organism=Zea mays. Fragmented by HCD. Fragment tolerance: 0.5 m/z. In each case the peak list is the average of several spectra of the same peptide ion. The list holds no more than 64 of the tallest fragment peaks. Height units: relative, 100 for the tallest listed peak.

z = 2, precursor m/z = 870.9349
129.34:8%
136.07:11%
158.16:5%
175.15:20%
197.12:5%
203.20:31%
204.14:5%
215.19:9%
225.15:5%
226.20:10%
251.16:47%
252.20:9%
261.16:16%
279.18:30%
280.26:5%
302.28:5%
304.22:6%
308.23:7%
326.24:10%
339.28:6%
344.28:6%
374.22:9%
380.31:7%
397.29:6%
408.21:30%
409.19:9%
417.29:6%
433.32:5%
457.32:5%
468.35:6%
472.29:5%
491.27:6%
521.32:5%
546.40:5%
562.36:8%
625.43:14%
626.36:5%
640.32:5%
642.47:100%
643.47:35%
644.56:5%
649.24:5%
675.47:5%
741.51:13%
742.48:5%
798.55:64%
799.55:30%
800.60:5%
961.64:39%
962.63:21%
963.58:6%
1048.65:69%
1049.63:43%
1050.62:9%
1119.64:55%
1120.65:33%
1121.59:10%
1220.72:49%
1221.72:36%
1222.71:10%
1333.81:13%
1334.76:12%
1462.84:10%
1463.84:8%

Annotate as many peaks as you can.
136.07 = imm. Y, 158.16 = y1-NH3, 175.15 = y1, 251.16 = a2, 261.16 = b2-H2O, 279.18 = b2, 304.22 = y2, 380.31 = a3, 408.21 = b3, 409.19 = b3 13C, 417.29 = y3, 521.32 = b4, 625.43 = y5-NH3, 626.36 = y5-NH3 13C, 642.47 = y5, 643.47 = y5 13C, 675.47 = b6-H2O, 741.51 = y6, 742.48 = y6 13C, 798.55 = y7, 799.55 = y7 13C, 961.64 = y8, 962.63 = y8 13C, 1048.65 = y9, 1049.63 = y9 13C, 1119.64 = y10, 1120.65 = y10 13C, 1220.72 = y11, 1221.72 = y11 13C, 1333.81 = y12, 1334.76 = y12 13C, 1462.84 = y13, 1463.84 = y13 13C

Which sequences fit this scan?
FMELTASYGVPQLER
How sure: 99%

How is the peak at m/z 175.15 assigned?
m/z 175.15 is assigned as y1, that is, the last residue (R), charge 1+.